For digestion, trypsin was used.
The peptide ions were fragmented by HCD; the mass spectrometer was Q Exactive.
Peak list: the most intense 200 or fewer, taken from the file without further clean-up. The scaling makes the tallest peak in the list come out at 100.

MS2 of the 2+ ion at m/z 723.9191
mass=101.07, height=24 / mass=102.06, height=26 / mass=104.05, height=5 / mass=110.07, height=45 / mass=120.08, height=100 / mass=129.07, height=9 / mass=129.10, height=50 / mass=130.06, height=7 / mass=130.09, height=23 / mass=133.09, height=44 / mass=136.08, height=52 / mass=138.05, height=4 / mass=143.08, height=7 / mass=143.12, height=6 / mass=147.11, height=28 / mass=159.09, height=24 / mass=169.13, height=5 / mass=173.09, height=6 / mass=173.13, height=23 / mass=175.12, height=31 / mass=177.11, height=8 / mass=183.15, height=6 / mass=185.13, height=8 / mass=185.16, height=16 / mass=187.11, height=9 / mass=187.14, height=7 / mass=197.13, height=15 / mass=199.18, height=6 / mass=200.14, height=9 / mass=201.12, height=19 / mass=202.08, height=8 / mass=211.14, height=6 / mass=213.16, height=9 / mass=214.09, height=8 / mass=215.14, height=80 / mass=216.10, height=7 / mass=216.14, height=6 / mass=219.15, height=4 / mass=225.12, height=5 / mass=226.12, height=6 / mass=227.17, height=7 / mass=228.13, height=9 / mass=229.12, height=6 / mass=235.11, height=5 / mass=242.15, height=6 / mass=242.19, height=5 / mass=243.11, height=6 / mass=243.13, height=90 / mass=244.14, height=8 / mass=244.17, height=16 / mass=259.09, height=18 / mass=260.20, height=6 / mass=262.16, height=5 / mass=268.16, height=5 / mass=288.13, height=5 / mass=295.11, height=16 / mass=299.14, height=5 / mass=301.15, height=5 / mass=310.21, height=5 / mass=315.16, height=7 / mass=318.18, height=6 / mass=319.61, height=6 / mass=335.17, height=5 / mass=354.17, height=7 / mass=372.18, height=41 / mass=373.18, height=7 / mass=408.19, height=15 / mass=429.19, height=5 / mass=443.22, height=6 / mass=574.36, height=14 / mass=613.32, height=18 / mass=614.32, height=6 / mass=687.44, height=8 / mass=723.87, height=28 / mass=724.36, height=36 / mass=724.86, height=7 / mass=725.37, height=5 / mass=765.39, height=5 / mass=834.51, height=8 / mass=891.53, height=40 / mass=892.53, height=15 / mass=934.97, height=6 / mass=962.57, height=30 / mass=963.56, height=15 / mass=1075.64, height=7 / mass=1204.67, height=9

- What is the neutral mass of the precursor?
  From (m/z − 1.00728) × 2 we get 1445.824 Da.

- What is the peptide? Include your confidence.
  LEELAGFLNSLLK
Conf.: 0.90

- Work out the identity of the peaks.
  147.11 -> y1, 260.20 -> y2, 574.36 -> y5, 687.44 -> y6, 834.51 -> y7, 891.53 -> y8, 962.57 -> y9, 1075.64 -> y10, 243.13 -> b2, 372.18 -> b3, 613.32 -> b6, 129.10 -> y1-H2O, 130.09 -> y1-NH3, 242.19 -> y2-H2O, 225.12 -> b2-H2O, 354.17 -> b3-H2O, 215.14 -> a2, 101.07 -> internal-AG-CO, 129.07 -> internal-AG, 173.13 -> internal-SL-CO, 185.13 -> internal-LA, 199.18 -> internal-LL-CO, 200.14 -> internal-LN-CO, 201.12 -> internal-SL, 202.08 -> internal-NS, 227.17 -> internal-LL, 228.13 -> internal-LN, 242.15 -> internal-LAG, 259.09 -> internal-EE, 318.18 -> internal-GFL, 443.22 -> internal-EELA, 102.06 -> Imm-E, 120.08 -> Imm-F, 216.14 -> a2+i, 244.14 -> b2+i, 614.32 -> b6+i, 892.53 -> y8+i

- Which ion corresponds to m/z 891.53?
  mz=891.53; ion=y8; description=the last 8 residues (GFLNSLLK), charge 1+